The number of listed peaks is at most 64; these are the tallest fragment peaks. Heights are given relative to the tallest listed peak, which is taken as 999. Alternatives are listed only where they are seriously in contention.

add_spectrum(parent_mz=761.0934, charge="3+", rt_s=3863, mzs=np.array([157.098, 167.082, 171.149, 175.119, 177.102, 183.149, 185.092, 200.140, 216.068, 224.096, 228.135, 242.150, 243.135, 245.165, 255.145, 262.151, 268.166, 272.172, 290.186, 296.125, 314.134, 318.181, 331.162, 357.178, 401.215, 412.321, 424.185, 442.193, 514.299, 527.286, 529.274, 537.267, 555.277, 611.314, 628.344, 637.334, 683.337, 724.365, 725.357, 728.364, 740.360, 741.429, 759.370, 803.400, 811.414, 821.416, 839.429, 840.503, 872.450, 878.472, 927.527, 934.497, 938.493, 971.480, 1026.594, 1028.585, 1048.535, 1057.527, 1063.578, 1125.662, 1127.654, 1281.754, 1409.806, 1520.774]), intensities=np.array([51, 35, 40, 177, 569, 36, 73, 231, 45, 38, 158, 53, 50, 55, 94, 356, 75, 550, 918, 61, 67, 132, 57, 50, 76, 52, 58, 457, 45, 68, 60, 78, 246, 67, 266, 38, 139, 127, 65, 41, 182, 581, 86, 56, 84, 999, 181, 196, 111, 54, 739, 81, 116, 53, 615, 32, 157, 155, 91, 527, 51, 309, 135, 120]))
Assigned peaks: {"157.098": "int(GV)", "167.082": "int(PS-H2O)", "175.119": "y1", "177.102": "a1", "185.092": "int(PS)", "200.140": "int(IN-CO)", "228.135": "int(IN)", "242.150": "int(QI)", "243.135": "int(LE)", "255.145": "y2-NH3", "272.172": "y2", "290.186": "a2", "296.125": "int(PSE-H2O)", "314.134": "int(PSE)", "318.181": "b2", "357.178": "int(NLE)", "401.215": "y3", "442.193": "int(PSEQ)", "514.299": "y4", "555.277": "int(PSEQI)", "611.314": "y5-NH3", "628.344": "y5", "683.337": "int(PSEQIQ)", "741.429": "y6", "759.370": "b6", "840.503": "y7", "872.450": "b7", "927.527": "y8", "1026.594": "y9", "1057.527": "b9", "1125.662": "y10", "1281.754": "y12", "1409.806": "y13"}
Top candidate: [Carbamidomethyl]-FLPSEQIQGVVVSVINLEPR
Confidence in the match: moderate, 70%
Next best: none
Observed mass: 2280.258 Da

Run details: The sample comes from Mus musculus. Recorded for this sample: strain: C57BL/6; material: knee joint cartilage; health: osteoarthritis (anterior cruciate ligament transection). Proteolysis was carried out with trypsin. Data acquired on Q Exactive HF.